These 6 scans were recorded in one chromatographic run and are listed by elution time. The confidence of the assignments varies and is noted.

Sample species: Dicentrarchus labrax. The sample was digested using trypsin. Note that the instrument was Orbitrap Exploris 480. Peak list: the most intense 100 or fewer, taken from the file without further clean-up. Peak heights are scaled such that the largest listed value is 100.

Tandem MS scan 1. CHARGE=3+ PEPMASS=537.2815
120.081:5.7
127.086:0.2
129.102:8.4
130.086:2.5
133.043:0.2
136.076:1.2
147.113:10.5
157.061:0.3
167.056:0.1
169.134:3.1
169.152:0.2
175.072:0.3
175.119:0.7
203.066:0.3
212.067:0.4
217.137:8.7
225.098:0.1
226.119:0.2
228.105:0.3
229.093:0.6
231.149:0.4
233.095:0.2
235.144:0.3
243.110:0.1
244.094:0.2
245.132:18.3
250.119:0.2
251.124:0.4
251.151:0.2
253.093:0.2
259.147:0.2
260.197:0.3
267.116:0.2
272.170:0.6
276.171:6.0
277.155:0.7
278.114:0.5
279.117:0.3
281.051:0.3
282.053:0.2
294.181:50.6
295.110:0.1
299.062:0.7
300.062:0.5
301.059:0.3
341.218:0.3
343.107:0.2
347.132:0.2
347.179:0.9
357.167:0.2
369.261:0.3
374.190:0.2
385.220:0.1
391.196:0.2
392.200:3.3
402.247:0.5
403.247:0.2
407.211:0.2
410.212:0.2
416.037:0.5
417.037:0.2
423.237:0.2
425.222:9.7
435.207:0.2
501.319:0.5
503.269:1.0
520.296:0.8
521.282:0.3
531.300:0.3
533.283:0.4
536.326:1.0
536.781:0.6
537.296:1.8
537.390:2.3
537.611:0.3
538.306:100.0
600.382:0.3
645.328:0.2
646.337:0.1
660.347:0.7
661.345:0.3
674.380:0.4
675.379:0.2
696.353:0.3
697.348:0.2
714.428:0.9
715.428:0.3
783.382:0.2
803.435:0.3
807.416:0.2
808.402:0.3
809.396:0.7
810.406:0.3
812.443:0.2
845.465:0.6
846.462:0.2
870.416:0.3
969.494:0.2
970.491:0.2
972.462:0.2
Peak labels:
147.113  y1 +K
674.380  y6
803.435  y7 +E
531.300  b4
660.347  b5 +E
807.416  b6 +F
129.102  y1-H2O
130.086  y1-NH3
645.328  y11-NH3++
120.081  Imm-F
661.345  b5 iso1
675.379  y6 iso1
Possible identities:
1) FRLNEFEGNKVEK [60%]
2) another sequence or form [40%]
Further peaks fit a co-eluting peptide: NNMNVVLNR (2+, m/z 537.28): y1 175.119, b2 229.093, y3 402.247, y5 600.382, y6 714.428, y7 845.465

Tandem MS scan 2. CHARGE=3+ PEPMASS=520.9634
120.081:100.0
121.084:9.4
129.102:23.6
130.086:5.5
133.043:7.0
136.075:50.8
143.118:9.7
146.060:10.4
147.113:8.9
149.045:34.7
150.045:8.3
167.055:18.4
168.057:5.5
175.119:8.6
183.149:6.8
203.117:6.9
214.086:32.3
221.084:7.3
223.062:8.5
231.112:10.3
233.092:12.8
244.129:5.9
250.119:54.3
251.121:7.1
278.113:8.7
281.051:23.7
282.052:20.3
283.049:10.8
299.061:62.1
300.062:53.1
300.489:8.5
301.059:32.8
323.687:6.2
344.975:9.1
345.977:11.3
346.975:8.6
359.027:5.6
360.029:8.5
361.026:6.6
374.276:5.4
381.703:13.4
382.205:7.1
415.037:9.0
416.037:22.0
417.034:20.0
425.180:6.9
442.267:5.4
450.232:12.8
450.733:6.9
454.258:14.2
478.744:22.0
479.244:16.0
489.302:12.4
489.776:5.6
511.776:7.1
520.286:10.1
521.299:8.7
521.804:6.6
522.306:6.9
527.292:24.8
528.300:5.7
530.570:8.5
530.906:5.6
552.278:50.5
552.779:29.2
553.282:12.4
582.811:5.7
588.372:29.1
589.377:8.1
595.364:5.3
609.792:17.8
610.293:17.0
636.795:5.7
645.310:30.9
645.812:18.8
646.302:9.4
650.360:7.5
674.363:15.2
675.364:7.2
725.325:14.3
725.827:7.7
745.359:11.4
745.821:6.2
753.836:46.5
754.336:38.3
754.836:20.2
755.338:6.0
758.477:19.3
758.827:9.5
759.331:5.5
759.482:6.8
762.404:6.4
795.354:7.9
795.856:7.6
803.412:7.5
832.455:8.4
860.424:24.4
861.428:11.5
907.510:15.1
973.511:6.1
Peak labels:
147.113  y1 +K
374.276  y3 +KV
489.302  y4 +D
588.372  y5 +V
758.477  y7 +GI
527.292  b4
674.363  b5 +F
803.412  b6 +E
860.424  b7 +G
973.511  b8 +I
129.102  y1-H2O
130.086  y1-NH3
478.744  b8-NH3++
442.267  internal VDKV
120.081  Imm-F
121.084  Imm-F iso1
479.244  b8-NH3++ iso1
528.300  b4 iso1
589.377  y5 iso1
675.364  b5 iso1
759.482  y7 iso1
861.428  b7 iso1
Possible identities:
1) IREQFEGIVDKVK [99%]

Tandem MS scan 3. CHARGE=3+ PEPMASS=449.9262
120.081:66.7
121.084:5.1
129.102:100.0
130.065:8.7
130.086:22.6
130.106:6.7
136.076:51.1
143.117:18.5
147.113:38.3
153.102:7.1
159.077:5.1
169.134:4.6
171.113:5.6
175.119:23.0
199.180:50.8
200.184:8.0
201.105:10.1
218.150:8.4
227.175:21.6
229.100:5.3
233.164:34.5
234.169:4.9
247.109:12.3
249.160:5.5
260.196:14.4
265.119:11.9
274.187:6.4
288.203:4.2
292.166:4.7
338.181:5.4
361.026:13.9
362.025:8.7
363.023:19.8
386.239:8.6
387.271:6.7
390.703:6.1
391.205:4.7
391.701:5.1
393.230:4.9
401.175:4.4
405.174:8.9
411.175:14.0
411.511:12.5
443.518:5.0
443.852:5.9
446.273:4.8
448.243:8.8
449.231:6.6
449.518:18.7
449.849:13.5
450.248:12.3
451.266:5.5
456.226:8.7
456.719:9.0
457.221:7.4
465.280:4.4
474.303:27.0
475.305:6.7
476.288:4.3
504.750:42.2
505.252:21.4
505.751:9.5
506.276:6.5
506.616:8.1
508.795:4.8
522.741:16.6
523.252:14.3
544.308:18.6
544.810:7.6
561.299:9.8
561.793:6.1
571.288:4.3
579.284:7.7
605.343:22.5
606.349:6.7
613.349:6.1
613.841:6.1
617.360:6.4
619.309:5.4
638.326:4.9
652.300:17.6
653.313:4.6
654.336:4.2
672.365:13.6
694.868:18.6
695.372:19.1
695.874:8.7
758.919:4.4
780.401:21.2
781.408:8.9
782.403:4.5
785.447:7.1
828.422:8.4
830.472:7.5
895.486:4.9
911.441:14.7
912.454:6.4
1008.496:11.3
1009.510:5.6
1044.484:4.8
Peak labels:
147.113  y1 +K
260.196  y2 +L
617.360  y5 +KND
830.472  y7 +NV
508.795  y9++ +SV
544.308  y10++ +A
129.102  y1-H2O
130.086  y1-NH3
233.164  a2
120.081  Imm-F
121.084  Imm-F iso1
130.106  y1-H2O iso1
234.169  a2 iso1
544.810  y10++ iso1
Possible identities:
1) FIASVNVKNDLK [99%]

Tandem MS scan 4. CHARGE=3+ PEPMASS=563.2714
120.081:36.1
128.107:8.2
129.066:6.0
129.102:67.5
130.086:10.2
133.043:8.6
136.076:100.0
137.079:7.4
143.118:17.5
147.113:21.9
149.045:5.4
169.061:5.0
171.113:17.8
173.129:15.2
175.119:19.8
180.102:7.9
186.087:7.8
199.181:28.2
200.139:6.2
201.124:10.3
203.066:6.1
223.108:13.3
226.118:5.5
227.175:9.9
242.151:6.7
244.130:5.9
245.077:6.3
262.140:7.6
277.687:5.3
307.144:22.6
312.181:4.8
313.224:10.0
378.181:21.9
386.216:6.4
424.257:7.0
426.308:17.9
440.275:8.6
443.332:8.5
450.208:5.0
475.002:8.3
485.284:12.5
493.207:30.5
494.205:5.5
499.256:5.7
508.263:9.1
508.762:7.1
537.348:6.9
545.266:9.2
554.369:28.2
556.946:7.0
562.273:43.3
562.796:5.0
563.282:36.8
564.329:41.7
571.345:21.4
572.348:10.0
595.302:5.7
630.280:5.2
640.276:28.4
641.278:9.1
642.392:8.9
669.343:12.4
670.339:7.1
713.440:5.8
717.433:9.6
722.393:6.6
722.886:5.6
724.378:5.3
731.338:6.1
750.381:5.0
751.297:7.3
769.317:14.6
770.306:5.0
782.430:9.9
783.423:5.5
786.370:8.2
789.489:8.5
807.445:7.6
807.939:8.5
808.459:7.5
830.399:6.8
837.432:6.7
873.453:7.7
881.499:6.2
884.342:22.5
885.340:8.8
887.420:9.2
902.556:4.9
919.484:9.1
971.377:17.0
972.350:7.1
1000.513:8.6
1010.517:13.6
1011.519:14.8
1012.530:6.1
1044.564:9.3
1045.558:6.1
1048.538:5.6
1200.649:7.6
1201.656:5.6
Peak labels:
147.113  y1 +K
307.144  y2 +C[+57.0215]
378.181  y3 +A
493.207  y4 +D
640.276  y5 +F
769.317  y6 +E
884.342  y7 +D
971.377  y8 +S
200.139  b2 +KA
313.224  b3 +L
426.308  b4 +L
554.369  b5 +Q
277.687  b5++
717.433  b6 +Y
919.484  b8 +SD
1048.538  b9 +E
129.102  y1-H2O
130.086  y1-NH3
120.081  Imm-F
133.043  Imm-C(cam)
136.076  Imm-Y
137.079  Imm-Y iso1
494.205  y4 iso1
641.278  y5 iso1
885.340  y7 iso1
Possible identities:
1) KALLQYSDEFDAC[+57.0215]K [99%]

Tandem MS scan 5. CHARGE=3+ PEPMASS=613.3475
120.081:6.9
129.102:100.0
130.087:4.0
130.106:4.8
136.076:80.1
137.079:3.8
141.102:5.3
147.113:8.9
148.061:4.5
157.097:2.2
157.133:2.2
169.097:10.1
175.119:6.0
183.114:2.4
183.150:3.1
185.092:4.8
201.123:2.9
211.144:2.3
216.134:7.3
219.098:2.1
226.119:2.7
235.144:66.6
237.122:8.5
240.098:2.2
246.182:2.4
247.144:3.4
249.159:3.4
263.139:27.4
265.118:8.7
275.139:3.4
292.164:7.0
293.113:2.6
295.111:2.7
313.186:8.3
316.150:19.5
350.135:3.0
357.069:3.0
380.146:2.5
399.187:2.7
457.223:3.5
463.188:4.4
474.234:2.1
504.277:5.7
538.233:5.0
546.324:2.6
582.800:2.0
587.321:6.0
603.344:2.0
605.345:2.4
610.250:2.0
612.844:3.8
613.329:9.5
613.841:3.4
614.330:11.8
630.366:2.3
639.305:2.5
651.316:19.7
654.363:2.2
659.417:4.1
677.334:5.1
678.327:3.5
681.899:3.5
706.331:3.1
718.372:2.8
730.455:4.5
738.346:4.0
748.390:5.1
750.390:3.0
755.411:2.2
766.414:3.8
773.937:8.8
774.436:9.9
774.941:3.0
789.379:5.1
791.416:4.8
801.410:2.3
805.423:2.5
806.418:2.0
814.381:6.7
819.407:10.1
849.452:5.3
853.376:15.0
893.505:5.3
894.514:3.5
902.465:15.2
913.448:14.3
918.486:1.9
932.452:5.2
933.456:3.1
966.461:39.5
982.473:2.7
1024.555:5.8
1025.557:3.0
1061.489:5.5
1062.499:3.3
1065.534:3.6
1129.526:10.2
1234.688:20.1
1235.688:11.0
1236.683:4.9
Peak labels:
147.113  y1 +K
246.182  y2 +V
546.324  y5 +SNV
659.417  y6 +L
730.455  y7 +A
893.505  y8 +Y
1024.555  y9 +M
1234.688  y11 +PI
681.899  y12++ +K
773.937  y14++ +PS
292.164  b2 +YK
129.102  y1-H2O
130.087  y1-NH3
275.139  b2-NH3
587.321  b5-NH3
313.186  internal KPS
654.363  internal PSKPIM
136.076  Imm-Y
130.106  y1-H2O iso1
137.079  Imm-Y iso1
774.436  y14++ iso1
774.941  y14++ iso2
894.514  y8 iso1
1025.557  y9 iso1
1235.688  y11 iso1
1236.683  y11 iso2
Possible identities:
1) YKPSKPIMYALSNVVK [99%]

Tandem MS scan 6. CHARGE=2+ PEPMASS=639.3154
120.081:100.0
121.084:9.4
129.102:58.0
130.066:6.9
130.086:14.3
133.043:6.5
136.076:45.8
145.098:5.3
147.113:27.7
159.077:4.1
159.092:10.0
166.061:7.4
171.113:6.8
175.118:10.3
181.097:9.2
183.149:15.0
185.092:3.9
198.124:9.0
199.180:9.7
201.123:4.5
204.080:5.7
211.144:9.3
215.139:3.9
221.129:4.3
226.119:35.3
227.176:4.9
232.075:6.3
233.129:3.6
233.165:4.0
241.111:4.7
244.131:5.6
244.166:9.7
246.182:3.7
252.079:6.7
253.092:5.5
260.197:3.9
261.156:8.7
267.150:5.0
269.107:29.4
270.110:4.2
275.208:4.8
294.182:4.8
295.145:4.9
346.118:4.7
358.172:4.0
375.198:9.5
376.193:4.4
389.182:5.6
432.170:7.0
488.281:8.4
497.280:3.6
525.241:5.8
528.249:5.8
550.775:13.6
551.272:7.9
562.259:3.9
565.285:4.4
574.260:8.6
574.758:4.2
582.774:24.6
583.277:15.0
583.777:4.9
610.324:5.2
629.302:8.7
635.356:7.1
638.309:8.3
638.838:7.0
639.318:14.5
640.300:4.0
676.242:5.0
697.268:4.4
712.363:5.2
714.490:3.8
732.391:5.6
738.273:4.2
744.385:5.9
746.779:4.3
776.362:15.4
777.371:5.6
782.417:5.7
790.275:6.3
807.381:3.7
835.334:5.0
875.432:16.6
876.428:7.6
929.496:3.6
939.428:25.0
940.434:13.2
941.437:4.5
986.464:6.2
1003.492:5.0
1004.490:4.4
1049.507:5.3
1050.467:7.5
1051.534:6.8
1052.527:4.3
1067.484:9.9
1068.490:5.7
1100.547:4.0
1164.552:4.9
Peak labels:
147.113  y1 +K
294.182  y2 +F
528.249  y4 +SM[+15.9949]
629.302  y5 +T
776.362  y6 +F
939.428  y7 +Y
1067.484  y8 +Q
1164.552  y9 +P
582.774  y9++
211.144  b2 +IP
129.102  y1-H2O
130.086  y1-NH3
712.363  y6-CH4SO
875.432  y7-CH4SO
1003.492  y8-CH4SO
1050.467  y8-NH3
525.241  y8-H2O++
1100.547  y9-CH4SO
550.775  y9-CH4SO++
574.260  y9-NH3++
183.149  a2
639.318  precursor++
389.182  internal PQY
120.081  Imm-F
136.076  Imm-Y
121.084  Imm-F iso1
551.272  y9-CH4SO++ iso1
574.758  y9-NH3++ iso1
583.277  y9++ iso1
583.777  y9++ iso2
777.371  y6 iso1
876.428  y7-CH4SO iso1
940.434  y7 iso1
941.437  y7 iso2
1004.490  y8-CH4SO iso1
1068.490  y8 iso1
Possible identities:
1) IPQYFTSM[+15.9949]FK [99%]